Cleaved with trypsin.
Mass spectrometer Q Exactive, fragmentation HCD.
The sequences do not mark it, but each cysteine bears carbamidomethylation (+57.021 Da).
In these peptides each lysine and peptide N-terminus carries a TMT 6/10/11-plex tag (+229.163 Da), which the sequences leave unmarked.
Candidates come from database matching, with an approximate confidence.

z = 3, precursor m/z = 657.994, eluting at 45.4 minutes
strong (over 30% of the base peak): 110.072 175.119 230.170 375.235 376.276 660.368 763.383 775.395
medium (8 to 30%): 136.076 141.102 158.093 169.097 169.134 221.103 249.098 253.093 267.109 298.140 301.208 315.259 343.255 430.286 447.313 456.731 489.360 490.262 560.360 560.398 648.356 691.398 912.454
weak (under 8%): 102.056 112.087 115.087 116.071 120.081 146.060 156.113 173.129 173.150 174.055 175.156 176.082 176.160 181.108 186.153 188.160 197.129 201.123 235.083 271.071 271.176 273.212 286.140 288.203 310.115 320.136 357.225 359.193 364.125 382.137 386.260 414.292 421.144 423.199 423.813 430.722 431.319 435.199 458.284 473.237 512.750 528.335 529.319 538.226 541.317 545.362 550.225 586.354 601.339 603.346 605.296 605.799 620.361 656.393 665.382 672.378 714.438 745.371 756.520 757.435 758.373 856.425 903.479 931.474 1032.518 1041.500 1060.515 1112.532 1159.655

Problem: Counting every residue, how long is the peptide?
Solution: It contains 15 residues.

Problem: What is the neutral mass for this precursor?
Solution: 1970.960 Da, where the mass equals 3 times (m/z − 1.00728).

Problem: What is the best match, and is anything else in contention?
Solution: LSW[+31.9898]DPAEHDGIDSLR (confidence 90%)

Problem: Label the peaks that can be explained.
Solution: Imm-E (102.056); Imm-H (110.072); Imm-R-NH3 (112.087); internal PA-CO (141.102); y1-NH3+ (158.093); internal PA (169.097); internal SL-CO (173.129); y1+ (175.119); internal SL (201.123); intact tag (230.170); internal EH-H2O (249.098); internal HD (253.093); internal EH (267.109); y2-NH3+ (271.176); internal DGI (286.140); y2+ (288.203); internal PAE (298.140); internal HDG (310.115); a1+ (315.259); b1+ (343.255); y3-H2O+ (357.225); internal EHD-H2O (364.125); y3+ (375.235); internal EHD (382.137); internal HDGI (423.199); b2+ (430.286); internal PAEH (435.199); y8++ (456.731); y4-NH3+ (473.237); y4+ (490.262); internal PAEHD (550.225); y5+ (603.346); y11++ (605.296); y11++ isotope (605.799); a3+ (620.361); b3+ (648.356); y6+ (660.368); b4-H2O+ (745.371); y7-NH3+ (758.373); b4+ (763.383); y7+ (775.395); a6+ (903.479); y8+ (912.454); b6+ (931.474); a7+ (1032.518); y9+ (1041.500); b7+ (1060.515); y10+ (1112.532)

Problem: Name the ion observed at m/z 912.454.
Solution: The ion at m/z 912.454 is y8+, corresponding to the last 8 residues (HDGIDSLR), charge 1+.

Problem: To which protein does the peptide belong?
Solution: Acetylcholine receptor subunit beta (Chrnb1, P09690), residues 88 to 102.

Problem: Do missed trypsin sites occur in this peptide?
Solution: Zero missed sites.